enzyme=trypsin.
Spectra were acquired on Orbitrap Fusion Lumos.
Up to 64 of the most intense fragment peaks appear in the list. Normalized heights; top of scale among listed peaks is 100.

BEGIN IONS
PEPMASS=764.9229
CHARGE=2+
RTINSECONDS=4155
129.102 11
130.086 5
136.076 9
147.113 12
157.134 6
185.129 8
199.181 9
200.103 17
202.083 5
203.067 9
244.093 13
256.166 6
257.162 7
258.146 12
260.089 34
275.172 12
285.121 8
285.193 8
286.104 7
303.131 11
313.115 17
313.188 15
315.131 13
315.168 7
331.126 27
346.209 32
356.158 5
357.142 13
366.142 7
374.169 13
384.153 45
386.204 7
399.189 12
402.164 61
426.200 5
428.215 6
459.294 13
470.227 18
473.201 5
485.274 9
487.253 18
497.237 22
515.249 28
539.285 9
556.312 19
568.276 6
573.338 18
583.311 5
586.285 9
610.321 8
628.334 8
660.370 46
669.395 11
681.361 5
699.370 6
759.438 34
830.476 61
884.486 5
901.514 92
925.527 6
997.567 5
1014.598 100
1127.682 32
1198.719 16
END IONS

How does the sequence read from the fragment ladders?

Precursor: m/z 764.9229; charge: 2+; neutral mass: 1527.831 Da.

y ladder, starting at 19.018 for water plus a proton, read from the C-terminus:
y1 147.113: +128.095 = K
y2 275.172: +128.059 = Q
y3 346.209: +71.037 = A
y4 459.294: +113.085 = L/I
y5 573.338: +114.044 = N
y6 660.370: +87.032 = S
y7 759.438: +99.068 = V
y8 830.476: +71.038 = A
y9 901.514: +71.038 = A
y10 1014.598: +113.084 = L/I
y11 1127.682: +113.084 = L/I
y12 1198.719: +71.037 = A
Delta mass, final y ion to intact peptide (MH+): 330.12 = a gap, not read here

From the N-terminus, the b series, with one proton (1.007) as its origin:
b2 203.067: +202.060 = a gap that could be A + M, or D + S
b3 260.089: +57.022 = G
b4 331.126: +71.037 = A
b5 402.164: +71.038 = A
b6 515.249: +113.085 = L/I
b7 628.334: +113.085 = L/I
b8 699.370: +71.036 = A

Partial sequence: (202.060 Da)GAALLAAVSNLAQK. Leu and Ile weigh the same, so both are written L.

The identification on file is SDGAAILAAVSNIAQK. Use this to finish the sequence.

Gap 202.060 -> SD (202.059)
Peptide mass: 1527.826 Da (calculated).

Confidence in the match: very high, 99%
Fragment assignments:
1014.598  y10
901.514  y9
402.164  b5
830.476  y8
660.370  y6
384.153  b5-18
759.438  y7
260.089  b3
1127.682  y11
346.209  y3
515.249  b6
331.126  b4
497.237  b6-18
556.312  y5-17
487.253  a6
573.338  y5
313.115  b4-18
200.103  int(AQ)
1198.719  y12
313.188  int(IAQ)
315.131  int(DGAA)
244.093  int(DGA)
459.294  y4
374.169  a5
275.172  y2
147.113  y1
258.146  y2-17
129.102  y1-18
303.131  a4
203.067  b2
610.321  b7-18
185.129  int(AI)
628.334  b7
386.204  int(SNIA)
257.162  y2-18
315.168  int(SNI)
256.166  int(AAI)
699.370  b8
157.134  int(AI-28)
202.083  int(SN)
997.567  y10-17
130.086  y1-17
681.361  b8-18
884.486  y9-17